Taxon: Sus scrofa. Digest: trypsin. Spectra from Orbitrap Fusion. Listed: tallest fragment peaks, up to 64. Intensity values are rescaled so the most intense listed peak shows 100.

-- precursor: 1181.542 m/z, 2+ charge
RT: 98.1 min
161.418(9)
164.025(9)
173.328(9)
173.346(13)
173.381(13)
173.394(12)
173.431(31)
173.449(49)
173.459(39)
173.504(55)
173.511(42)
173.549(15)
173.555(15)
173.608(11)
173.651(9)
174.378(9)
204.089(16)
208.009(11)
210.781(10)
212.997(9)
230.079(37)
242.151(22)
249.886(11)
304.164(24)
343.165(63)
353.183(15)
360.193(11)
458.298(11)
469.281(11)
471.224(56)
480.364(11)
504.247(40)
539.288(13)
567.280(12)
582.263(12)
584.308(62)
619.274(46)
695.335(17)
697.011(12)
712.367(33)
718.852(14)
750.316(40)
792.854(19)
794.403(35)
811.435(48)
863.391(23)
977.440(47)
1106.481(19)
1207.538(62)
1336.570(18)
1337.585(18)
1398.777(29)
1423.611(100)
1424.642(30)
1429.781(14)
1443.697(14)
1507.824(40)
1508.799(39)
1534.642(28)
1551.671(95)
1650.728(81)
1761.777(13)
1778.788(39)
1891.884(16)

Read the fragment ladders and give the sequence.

Precursor m/z 1181.542, charge 2+, neutral mass 2361.069 Da.

Beginning at water plus a proton (19.018), read the y ions from the C-terminus:
y2 304.164: +285.146 = a gap consistent with E + R, or V + W
y4 504.247: +200.083 = a gap consistent with A + E
y5 619.274: +115.027 = D
y6 750.316: +131.042 = M
y7 863.391: +113.075 = L/I
y8 977.440: +114.049 = N
y9 1106.481: +129.041 = E
y10 1207.538: +101.057 = T
y11 1336.570: +129.032 = E
y12 1423.611: +87.041 = S
y13 1551.671: +128.060 = Q
y14 1650.728: +99.057 = V
y15 1778.788: +128.060 = Q
y16 1891.884: +113.096 = L/I
Mass difference, last y ion to MH+: 470.19 = an open gap

b-ion ladder, read starting at the N-terminus, from a single proton (1.007):
b2 230.079: +229.072 = a gap consistent with D + N
b3 343.165: +113.086 = L/I
b4 471.224: +128.059 = Q
b5 584.308: +113.084 = L/I
b6 712.367: +128.059 = Q
b7 811.435: +99.068 = V

So far the sequence reads (229.072 Da)LQLQVQSETENLMD(200.083 Da)(285.146 Da), with masses in place of the unread parts. Read L as L or I.

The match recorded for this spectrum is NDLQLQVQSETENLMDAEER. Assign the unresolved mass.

ND accounts for the 229.072 gap (calc. 229.070).
AE accounts for the 200.083 gap (calc. 200.080).
ER accounts for the 285.146 gap (calc. 285.144).
Its calculated mass is 2361.075 Da, and the precursor gives 2361.069.

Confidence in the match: 99%
Explained peaks: b2 230.079, LQ internal 242.151, y2 304.164, b3 343.165, QLQV internal 469.281, b4 471.224, y4 504.247, b5-NH3 567.280, b5 584.308, y5 619.274, b6-NH3 695.335, b6 712.367, y6 750.316, b7-NH3 794.403, b7 811.435, y7 863.391, y8 977.440, y9 1106.481, y10 1207.538, y11 1336.570, y12 1423.611, y13-NH3 1534.642, y13 1551.671, y14 1650.728, y15-NH3 1761.777, y15 1778.788, y16 1891.884